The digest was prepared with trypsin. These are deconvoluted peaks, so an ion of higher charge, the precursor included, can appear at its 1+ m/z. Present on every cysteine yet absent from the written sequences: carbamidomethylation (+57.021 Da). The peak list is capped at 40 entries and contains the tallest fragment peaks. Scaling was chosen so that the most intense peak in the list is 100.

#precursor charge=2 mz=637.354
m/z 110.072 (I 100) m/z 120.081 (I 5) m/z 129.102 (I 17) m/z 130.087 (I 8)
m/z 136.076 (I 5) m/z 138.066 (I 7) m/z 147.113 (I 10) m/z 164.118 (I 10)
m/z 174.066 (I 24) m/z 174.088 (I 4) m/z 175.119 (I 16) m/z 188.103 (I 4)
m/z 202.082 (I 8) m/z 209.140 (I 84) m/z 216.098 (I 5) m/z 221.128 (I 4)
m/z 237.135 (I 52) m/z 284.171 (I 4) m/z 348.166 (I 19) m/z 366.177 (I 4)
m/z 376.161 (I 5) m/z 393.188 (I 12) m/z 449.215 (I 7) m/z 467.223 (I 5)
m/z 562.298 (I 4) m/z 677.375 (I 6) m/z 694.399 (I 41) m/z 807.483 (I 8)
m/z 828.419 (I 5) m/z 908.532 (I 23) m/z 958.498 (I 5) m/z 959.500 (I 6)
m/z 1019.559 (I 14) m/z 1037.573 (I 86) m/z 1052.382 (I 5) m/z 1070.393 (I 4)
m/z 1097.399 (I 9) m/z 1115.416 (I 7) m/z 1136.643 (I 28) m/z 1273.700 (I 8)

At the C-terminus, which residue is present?
Residue: arginine (R).

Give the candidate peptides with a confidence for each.
1. HVETLPATHIR - 0.99

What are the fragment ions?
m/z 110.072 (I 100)[imm. H] m/z 120.081 (I 5)[none] m/z 129.102 (I 17)[none] m/z 130.087 (I 8)[none]
m/z 136.076 (I 5)[none] m/z 138.066 (I 7)[none] m/z 147.113 (I 10)[none] m/z 164.118 (I 10)[none]
m/z 174.066 (I 24)[none] m/z 174.088 (I 4)[none] m/z 175.119 (I 16)[y1] m/z 188.103 (I 4)[none]
m/z 202.082 (I 8)[none] m/z 209.140 (I 84)[a2] m/z 216.098 (I 5)[none] m/z 221.128 (I 4)[none]
m/z 237.135 (I 52)[b2] m/z 284.171 (I 4)[none] m/z 348.166 (I 19)[b3-H2O] m/z 366.177 (I 4)[b3]
m/z 376.161 (I 5)[none] m/z 393.188 (I 12)[none] m/z 449.215 (I 7)[b4-H2O] m/z 467.223 (I 5)[b4]
m/z 562.298 (I 4)[b5-H2O] m/z 677.375 (I 6)[none] m/z 694.399 (I 41)[y6] m/z 807.483 (I 8)[y7]
m/z 828.419 (I 5)[none] m/z 908.532 (I 23)[y8] m/z 958.498 (I 5)[none] m/z 959.500 (I 6)[none]
m/z 1019.559 (I 14)[y9-H2O] m/z 1037.573 (I 86)[y9] m/z 1052.382 (I 5)[none] m/z 1070.393 (I 4)[none]
m/z 1097.399 (I 9)[none] m/z 1115.416 (I 7)[none] m/z 1136.643 (I 28)[y10] m/z 1273.700 (I 8)[prec]

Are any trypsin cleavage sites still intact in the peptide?
No, none.

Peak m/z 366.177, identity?
You are looking at b3 at m/z 366.177, which corresponds to the first 3 residues (HVE), charge 1+.